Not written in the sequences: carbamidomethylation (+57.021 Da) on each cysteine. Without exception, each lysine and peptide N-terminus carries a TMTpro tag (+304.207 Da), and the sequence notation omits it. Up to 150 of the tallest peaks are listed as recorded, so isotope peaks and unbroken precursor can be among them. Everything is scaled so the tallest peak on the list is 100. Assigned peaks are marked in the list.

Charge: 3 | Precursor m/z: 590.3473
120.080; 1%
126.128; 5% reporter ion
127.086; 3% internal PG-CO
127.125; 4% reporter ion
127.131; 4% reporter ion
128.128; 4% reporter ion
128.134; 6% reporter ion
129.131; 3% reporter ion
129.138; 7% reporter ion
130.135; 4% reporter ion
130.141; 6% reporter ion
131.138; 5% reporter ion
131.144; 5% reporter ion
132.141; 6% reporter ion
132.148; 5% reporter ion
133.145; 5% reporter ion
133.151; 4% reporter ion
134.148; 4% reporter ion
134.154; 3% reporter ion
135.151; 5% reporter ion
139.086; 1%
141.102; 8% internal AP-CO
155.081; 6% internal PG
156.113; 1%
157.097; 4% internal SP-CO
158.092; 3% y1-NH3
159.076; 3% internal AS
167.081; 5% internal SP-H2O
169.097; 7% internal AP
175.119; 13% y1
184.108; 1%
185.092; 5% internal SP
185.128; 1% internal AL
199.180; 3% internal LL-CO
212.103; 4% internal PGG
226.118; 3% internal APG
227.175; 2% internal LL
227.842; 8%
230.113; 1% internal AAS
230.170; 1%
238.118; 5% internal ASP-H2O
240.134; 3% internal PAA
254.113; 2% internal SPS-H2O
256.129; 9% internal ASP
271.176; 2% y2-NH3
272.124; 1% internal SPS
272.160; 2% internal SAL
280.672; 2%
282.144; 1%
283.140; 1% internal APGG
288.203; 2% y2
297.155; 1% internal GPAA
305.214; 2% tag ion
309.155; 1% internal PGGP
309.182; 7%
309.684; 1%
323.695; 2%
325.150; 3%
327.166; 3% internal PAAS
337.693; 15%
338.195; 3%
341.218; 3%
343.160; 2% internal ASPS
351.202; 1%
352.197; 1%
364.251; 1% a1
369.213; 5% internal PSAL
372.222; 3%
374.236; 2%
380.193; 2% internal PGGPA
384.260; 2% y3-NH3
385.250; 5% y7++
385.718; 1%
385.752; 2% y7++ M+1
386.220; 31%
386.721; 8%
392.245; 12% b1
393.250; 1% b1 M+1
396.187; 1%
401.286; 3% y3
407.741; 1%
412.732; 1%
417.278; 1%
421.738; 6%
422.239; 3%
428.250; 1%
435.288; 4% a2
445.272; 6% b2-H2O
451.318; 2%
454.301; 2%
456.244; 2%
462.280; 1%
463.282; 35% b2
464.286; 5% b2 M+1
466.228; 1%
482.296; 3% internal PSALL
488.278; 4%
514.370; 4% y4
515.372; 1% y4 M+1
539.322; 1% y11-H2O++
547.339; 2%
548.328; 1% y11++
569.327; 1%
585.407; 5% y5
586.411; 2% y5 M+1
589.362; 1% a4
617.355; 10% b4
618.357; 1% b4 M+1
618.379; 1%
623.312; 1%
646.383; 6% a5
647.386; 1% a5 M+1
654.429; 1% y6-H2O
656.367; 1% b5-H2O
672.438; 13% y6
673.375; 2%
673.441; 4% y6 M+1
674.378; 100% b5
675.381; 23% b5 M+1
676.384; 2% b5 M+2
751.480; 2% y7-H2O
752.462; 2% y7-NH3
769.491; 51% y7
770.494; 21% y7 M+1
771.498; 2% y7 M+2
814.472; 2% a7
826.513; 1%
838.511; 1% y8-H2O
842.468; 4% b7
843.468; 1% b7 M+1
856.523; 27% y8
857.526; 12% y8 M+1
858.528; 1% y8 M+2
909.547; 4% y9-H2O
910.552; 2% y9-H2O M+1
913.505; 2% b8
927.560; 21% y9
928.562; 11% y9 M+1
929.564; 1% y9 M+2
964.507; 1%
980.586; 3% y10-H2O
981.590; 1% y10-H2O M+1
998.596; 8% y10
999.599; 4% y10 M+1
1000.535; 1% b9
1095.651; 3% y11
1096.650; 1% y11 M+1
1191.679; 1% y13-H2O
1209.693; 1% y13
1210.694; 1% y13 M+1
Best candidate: SAPGGPAASPSALLLR
ID confidence: 99%
Formula: C72[13C]7H134N20[15N]2O23
Precursor error: +1.9 ppm
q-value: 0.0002
Protein match: E3 ubiquitin-protein ligase TRIM71 (TRIM71, Q2Q1W2)
Protein's organism: Homo sapiens
Observed mass: 1768.020 Da
Order not shown by the fragments: none

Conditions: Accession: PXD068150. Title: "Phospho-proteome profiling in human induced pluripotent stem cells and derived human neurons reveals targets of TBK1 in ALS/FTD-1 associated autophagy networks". The sample was sourced from Homo sapiens. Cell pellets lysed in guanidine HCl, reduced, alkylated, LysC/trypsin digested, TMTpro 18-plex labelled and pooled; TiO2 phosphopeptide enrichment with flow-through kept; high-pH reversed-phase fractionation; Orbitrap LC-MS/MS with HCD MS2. Recorded for this sample: method: TMTpro 18-plex, Orbitrap HCD MS2. Peptides were produced with trypsin as the protease. Fragmented by HCD.